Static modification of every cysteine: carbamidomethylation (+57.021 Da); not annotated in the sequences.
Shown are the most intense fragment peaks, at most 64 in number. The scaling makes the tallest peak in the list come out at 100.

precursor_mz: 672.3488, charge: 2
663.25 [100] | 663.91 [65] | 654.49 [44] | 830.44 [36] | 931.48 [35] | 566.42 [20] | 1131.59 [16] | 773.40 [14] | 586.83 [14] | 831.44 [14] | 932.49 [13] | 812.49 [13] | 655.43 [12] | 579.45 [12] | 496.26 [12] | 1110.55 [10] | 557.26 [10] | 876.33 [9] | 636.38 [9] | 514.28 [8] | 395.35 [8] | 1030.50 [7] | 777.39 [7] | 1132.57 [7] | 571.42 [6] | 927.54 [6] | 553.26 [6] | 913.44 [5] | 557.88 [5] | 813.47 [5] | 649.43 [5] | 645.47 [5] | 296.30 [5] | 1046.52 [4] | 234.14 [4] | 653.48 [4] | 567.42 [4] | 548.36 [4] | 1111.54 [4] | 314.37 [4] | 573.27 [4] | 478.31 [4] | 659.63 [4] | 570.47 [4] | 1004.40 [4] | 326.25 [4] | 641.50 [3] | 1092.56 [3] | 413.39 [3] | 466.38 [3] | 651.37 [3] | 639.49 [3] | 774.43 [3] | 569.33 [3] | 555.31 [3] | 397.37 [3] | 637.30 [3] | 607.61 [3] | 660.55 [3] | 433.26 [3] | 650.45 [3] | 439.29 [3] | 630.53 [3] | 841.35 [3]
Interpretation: TPVGLVQTDGSNR
P(correct): 0.80
Other possibilities: none close
What each peak is:
663.25 [100] = precursor-H2O++ | 663.91 [65] = none | 654.49 [44] = none | 830.44 [36] = none | 931.48 [35] = none | 566.42 [20] = none | 1131.59 [16] = none | 773.40 [14] = none | 586.83 [14] = none | 831.44 [14] = none | 932.49 [13] = none | 812.49 [13] = none | 655.43 [12] = none | 579.45 [12] = none | 496.26 [12] = none | 1110.55 [10] = none | 557.26 [10] = none | 876.33 [9] = y8 | 636.38 [9] = none | 514.28 [8] = none | 395.35 [8] = none | 1030.50 [7] = none | 777.39 [7] = y7 | 1132.57 [7] = none | 571.42 [6] = none | 927.54 [6] = none | 553.26 [6] = none | 913.44 [5] = none | 557.88 [5] = none | 813.47 [5] = none | 649.43 [5] = y6 | 645.47 [5] = none | 296.30 [5] = none | 1046.52 [4] = y10 | 234.14 [4] = none | 653.48 [4] = none | 567.42 [4] = none | 548.36 [4] = y5 | 1111.54 [4] = none | 314.37 [4] = none | 573.27 [4] = none | 478.31 [4] = none | 659.63 [4] = none | 570.47 [4] = none | 1004.40 [4] = none | 326.25 [4] = none | 641.50 [3] = none | 1092.56 [3] = none | 413.39 [3] = none | 466.38 [3] = none | 651.37 [3] = none | 639.49 [3] = none | 774.43 [3] = none | 569.33 [3] = none | 555.31 [3] = none | 397.37 [3] = none | 637.30 [3] = none | 607.61 [3] = none | 660.55 [3] = none | 433.26 [3] = y4 | 650.45 [3] = none | 439.29 [3] = none | 630.53 [3] = none | 841.35 [3] = none

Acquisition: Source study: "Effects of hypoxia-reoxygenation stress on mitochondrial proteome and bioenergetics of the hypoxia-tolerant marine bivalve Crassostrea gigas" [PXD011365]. The sample derives from Magallana gigas. Sample details: material: gill mitochondria; extract: phosphoprotein-enriched mitochondrial proteins. Digest: trypsin. For these spectra the fragmentation method was CID. The fragment scans are low resolution (about ±0.5 m/z).